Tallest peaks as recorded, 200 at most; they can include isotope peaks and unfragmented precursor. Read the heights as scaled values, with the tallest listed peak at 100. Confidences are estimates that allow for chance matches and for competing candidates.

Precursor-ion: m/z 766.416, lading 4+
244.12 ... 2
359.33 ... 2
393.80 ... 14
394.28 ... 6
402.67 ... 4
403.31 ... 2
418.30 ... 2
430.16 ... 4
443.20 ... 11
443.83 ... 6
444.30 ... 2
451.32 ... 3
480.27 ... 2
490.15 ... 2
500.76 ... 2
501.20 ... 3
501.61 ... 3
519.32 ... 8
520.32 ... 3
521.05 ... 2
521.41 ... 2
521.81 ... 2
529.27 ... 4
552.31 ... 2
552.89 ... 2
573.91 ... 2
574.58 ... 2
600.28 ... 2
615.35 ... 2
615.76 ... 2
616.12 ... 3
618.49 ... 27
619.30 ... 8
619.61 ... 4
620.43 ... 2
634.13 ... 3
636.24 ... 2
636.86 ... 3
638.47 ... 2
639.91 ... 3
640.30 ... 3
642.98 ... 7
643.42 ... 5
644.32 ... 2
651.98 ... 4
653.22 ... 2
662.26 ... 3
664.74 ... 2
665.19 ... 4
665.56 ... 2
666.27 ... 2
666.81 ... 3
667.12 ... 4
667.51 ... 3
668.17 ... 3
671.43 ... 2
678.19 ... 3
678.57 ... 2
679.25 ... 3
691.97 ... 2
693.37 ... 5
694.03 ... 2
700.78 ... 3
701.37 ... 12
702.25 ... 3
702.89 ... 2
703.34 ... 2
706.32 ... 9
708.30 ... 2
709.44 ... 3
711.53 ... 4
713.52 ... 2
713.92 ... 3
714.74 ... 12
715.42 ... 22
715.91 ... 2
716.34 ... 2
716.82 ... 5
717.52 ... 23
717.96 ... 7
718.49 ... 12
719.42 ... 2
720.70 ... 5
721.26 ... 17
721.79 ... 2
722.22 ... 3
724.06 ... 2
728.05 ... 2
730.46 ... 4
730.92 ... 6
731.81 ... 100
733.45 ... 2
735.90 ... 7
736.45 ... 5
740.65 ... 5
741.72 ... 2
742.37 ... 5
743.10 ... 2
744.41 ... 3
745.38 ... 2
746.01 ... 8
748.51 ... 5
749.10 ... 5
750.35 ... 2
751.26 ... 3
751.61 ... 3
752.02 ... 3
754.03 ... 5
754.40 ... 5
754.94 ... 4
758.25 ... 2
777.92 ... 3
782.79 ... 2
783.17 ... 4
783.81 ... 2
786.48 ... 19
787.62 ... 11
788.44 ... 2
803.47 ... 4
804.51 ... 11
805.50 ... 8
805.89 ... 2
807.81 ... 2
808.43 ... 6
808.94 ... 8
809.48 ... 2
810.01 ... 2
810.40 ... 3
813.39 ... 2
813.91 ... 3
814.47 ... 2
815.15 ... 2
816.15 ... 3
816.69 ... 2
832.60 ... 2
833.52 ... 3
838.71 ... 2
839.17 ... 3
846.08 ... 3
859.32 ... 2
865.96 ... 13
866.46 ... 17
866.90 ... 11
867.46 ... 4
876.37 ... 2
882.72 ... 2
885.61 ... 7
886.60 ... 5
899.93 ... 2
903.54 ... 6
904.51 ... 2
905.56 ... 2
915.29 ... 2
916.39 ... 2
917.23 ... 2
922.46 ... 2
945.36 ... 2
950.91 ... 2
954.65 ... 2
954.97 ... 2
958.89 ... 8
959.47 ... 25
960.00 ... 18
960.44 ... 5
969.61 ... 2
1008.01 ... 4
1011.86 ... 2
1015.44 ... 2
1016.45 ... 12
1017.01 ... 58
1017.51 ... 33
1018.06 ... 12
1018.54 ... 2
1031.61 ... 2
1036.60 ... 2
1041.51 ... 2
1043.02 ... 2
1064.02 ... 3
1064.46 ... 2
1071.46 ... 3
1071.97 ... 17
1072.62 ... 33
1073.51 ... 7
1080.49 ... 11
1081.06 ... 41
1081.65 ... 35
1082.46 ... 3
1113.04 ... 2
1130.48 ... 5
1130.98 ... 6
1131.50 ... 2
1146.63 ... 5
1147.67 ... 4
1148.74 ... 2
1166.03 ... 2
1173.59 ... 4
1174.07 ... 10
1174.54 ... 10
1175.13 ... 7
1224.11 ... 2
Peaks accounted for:
y6	643.42
y16²⁺	865.96
y17²⁺ +W	959.47
y18²⁺ +D	1016.45
y19²⁺ +Q	1080.49
y21²⁺ +SV	1174.07
b2 +(+304.21)-LT	519.32
b3 +V	618.49
b4 +V	717.52
b5 +S	804.51
b6 +V	903.54
b8 +QD	1146.63
b5-H2O	786.48
b2 isotope	520.32
b3 isotope	619.30
y6 isotope	644.32
b5-H2O isotope	787.62
b6 isotope	904.51
b8 isotope	1147.67
What it could be: {"(+304.21)-LTVVSVQDWDDTAVHIAQHNALIGR": "99%"}
Elemental formula: C129[13C]7H217N37[15N]2O41 | Monoisotopic mass: 3061.6270 Da | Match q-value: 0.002 | Source protein: Iron-sulfur cluster assembly protein SufD (KY5_1845c, A0A291Q5V2) | Residues: 181-205 | Organism: Streptomyces formicae | Neutral mass: 3061.635 Da | Residues the ladder does not order: L1-T2, D10-H19, N20-R25

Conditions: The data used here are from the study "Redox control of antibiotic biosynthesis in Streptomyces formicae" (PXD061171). Sample: Streptomyces formicae. The sample: material: whole-cell biomass; medium: SFM agar; time: 5 days growth. The proteins had been digested by trypsin. Spectra from Orbitrap Eclipse, fragmentation method CID. Expect fragment mass errors of up to 0.5 m/z.